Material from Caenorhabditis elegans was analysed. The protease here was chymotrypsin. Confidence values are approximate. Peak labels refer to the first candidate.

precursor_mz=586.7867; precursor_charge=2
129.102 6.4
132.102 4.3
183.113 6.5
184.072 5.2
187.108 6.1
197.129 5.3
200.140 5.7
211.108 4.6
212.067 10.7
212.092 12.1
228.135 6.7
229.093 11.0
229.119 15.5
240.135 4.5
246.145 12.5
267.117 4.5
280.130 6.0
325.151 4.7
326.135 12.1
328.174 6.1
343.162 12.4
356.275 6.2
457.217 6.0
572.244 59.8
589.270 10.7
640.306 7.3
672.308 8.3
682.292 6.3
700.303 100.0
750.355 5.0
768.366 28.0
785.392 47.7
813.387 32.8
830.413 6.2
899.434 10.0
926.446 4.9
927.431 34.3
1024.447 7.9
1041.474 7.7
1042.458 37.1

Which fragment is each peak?
132.102 -> y1, 246.145 -> y2, 328.174 -> b3, 457.217 -> b4, 572.244 -> b5, 700.303 -> b6, 813.387 -> b7, 927.431 -> b8, 1041.474 -> b9, 228.135 -> y2-H2O, 229.119 -> y2-NH3, 343.162 -> y3-NH3, 682.292 -> b6-H2O, 1024.447 -> b9-NH3, 672.308 -> a6, 785.392 -> a7, 899.434 -> a8, 229.093 -> int(NN)

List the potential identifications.
GNREDQINNL, probability 99%